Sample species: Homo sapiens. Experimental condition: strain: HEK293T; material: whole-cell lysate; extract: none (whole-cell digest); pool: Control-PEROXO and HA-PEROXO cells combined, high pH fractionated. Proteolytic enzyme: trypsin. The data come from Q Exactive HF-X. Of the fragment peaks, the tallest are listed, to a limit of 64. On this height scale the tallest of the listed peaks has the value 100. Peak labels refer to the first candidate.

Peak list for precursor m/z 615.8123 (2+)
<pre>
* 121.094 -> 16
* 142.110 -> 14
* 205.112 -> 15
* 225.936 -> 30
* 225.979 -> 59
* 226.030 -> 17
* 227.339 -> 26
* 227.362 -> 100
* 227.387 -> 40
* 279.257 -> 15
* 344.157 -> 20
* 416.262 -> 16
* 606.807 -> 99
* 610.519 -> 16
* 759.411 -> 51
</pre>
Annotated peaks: 416.262 y3 +QIR, 759.411 y6 +SQQ, 344.157 b4, 606.807 p-H2O++
Top hit: QGSAQSQQQIR (prob. 90%)
Theoretical neutral mass: 1229.6113 Da | Precursor mass error: -1.0 ppm | Share of listed intensity explained: 35% | Backbone bonds with an ion: 3 of 10 | Taxon: Homo sapiens | Precursor neutral mass: 1229.610 Da | Residues whose order the peaks leave open: Q1-A4, S6-Q8, Q9-R11